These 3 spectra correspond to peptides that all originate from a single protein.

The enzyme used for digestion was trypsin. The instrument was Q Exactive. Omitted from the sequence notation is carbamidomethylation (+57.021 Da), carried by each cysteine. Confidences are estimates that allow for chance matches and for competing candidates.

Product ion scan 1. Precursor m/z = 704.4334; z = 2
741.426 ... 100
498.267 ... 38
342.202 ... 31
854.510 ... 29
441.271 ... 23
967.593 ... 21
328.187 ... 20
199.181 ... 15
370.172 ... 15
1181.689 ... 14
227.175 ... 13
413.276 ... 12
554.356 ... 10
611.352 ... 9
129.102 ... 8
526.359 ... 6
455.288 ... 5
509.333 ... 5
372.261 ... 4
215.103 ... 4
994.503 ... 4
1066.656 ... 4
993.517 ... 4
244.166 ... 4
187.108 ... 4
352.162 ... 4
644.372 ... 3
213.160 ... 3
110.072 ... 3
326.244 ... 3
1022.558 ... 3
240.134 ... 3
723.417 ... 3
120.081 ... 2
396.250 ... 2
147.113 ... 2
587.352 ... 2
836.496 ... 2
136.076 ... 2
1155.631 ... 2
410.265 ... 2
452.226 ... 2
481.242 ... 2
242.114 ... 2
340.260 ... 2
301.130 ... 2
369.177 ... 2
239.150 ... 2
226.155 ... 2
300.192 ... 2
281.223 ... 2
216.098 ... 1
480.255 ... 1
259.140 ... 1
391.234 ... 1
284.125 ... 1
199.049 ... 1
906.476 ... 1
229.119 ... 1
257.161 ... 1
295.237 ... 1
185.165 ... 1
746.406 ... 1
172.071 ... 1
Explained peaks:
ion	m/z
y1-H2O	129.10
y1	147.11
int VL-CO	185.17
int DV-CO	187.11
a2	199.18
int VL	213.16
int DV	215.10
int SQ	216.10
y2-H2O	226.16
b2	227.18
int LD	229.12
int PGS	242.11
y2	244.17
int QK	257.16
int VLL	326.24
int LDV	328.19
b3	342.20
int PGSQ	370.17
y3	372.26
a4	413.28
b4	441.27
int PGSQK	498.27
a5	526.36
b5	554.36
y5	587.35
y6	644.37
y7-H2O	723.42
y7	741.43
y8-H2O	836.50
y8	854.51
y9	967.59
y10	1066.66
y11	1181.69
Rank 1: LLDVLLPGSQKPK
Chance of being right: 99%

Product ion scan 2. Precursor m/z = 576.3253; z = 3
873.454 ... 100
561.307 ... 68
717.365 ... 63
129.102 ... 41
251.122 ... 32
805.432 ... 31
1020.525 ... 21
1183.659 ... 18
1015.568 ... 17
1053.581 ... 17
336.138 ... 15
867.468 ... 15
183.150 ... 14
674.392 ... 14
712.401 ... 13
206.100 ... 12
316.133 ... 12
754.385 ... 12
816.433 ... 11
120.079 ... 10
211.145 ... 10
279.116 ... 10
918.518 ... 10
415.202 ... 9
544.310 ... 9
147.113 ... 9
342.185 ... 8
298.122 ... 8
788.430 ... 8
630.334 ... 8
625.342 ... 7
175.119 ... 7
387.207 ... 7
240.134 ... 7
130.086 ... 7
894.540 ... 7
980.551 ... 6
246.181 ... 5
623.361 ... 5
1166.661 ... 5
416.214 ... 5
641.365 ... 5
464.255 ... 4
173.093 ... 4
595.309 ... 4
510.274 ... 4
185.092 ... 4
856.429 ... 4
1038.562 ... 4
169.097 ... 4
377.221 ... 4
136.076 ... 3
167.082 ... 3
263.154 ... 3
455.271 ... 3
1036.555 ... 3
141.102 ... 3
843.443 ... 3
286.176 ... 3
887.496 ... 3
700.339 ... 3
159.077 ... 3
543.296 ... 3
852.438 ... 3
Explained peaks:
ion	m/z
y1-H2O	129.10
y1-NH3	130.09
y1	147.11
y2	246.18
int PSM-H2O	298.12
int PSM	316.13
int PIM	342.19
y3	377.22
int PSMV	415.20
b4	416.21
int PIMI	455.27
y4	464.26
int PAPIM	510.27
y5-H2O	543.30
b5	544.31
y5	561.31
int PAPIMI	623.36
b6	641.37
y6	674.39
b7	712.40
y7	805.43
y8	918.52
y9	1015.57
b10-NH3	1036.56
b10	1053.58
b11	1166.66
y11	1183.66
Rank 1: KSAEKPAPIMIPSMVK
Chance of being right: 99%
Apparently also in the isolation window: TAILEALHER (2+, m/z 576.82): b2 173.09, y1 175.12, b3 286.18, y5 625.34, y6 754.39, y7 867.47, y8 980.55

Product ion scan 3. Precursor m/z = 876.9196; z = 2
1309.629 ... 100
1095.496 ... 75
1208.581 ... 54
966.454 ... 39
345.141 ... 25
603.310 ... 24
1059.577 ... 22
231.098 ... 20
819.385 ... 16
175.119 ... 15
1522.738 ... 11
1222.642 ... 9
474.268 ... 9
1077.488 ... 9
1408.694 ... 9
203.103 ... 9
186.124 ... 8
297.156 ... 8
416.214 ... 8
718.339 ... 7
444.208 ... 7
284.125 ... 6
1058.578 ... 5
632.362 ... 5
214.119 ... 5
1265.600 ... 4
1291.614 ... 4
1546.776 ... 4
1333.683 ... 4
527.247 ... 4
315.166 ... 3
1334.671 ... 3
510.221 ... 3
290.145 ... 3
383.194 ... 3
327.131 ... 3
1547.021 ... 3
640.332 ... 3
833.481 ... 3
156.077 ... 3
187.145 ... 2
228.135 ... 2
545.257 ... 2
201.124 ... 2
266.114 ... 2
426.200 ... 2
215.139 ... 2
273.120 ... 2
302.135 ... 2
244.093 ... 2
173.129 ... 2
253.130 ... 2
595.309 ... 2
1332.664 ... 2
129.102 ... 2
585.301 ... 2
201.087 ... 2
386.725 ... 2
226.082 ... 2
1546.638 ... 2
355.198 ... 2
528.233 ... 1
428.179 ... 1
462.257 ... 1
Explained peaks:
ion	m/z
int VT-CO	173.13
y1	175.12
int NV-CO	186.12
int TI-CO	187.15
int VT	201.12
a2	203.10
int NV	214.12
int TI	215.14
int EN-H2O	226.08
b2	231.10
int EN	244.09
y2-NH3	273.12
y2	290.15
int NVT-H2O	297.16
int NVT	315.17
b3-H2O	327.13
b3	345.14
a4	416.21
b4-H2O	426.20
b4	444.21
y4	474.27
b5-H2O	527.25
b5-NH3	528.23
b5	545.26
y5-H2O	585.30
y5	603.31
b6-H2O	640.33
y6	718.34
y7	819.39
y8	966.45
y9-H2O	1077.49
y9	1095.50
y10	1208.58
y11-H2O	1291.61
y11	1309.63
y12	1408.69
y13	1522.74
Rank 1: TENVTIEFTDEAIDR
Chance of being right: 99%
Apparently also in the isolation window: EATVQYPESIGIDSLK (2+, m/z 875.45): b2 201.09, b3 302.14, y4 462.26, y6 632.36, y10 1058.58

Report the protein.
ATP-dependent protease ATPase subunit HslU (hslU, A0A0B7GV17, Treponema phagedenis).

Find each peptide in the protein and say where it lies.
LLDVLLPGSQKPK (149-161), KSAEKPAPIMIPSMVK (164-179), TENVTIEFTDEAIDR (403-417).

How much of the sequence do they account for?
The covered part amounts to 44 of 485 residues (9%).